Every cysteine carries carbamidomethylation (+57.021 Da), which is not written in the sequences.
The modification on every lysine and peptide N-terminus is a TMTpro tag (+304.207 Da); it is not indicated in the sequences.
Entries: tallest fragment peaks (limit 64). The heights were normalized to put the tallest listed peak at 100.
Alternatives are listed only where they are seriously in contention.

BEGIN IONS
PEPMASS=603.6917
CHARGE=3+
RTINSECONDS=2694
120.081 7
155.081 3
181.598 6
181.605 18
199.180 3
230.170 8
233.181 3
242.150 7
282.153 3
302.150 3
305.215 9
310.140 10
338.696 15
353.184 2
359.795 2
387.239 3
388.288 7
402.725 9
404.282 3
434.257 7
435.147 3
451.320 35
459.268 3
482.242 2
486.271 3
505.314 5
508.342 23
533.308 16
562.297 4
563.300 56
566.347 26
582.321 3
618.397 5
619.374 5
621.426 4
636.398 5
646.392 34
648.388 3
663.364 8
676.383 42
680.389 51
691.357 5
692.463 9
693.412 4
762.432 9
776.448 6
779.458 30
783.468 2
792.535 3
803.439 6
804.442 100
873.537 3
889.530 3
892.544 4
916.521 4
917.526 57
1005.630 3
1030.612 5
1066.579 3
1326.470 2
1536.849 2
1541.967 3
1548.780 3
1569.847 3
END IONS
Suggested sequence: EELQLIVNDK
Estimated confidence: 99%
Not ruled out: none
Chemical formula: C68[13C]14H139N15[15N]4O25; Calculated monoisotopic mass: 1808.0541 Da; Share of listed intensity explained: 63%; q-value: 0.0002; Observed mass: 1808.053 Da; Peptide ends: one end was not made by the enzyme; Residues the ladder does not order: none
Fragment annotation: 242.150 = int LQ, 305.215 = intact tag, 434.257 = b1, 451.320 = y1, 563.300 = b2, 566.347 = y2, 648.388 = a3, 663.364 = y3-NH3, 676.383 = b3, 680.389 = y3, 762.432 = y4-NH3, 776.448 = a4, 779.458 = y4, 804.442 = b4, 889.530 = a5, 892.544 = y5, 917.526 = b5, 1005.630 = y6, 1030.612 = b6

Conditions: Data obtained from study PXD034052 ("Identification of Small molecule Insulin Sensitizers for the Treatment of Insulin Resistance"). Sample origin: Mus musculus. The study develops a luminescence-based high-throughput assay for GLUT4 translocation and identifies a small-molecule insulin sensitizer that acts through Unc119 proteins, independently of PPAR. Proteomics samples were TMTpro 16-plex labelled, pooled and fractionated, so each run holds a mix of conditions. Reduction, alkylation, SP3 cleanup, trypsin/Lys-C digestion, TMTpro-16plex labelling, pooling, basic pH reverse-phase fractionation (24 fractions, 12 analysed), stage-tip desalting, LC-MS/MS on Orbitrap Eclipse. The protein sample was treated with trypsin for digestion. Fragmentation by HCD; spectra measured on Orbitrap Eclipse.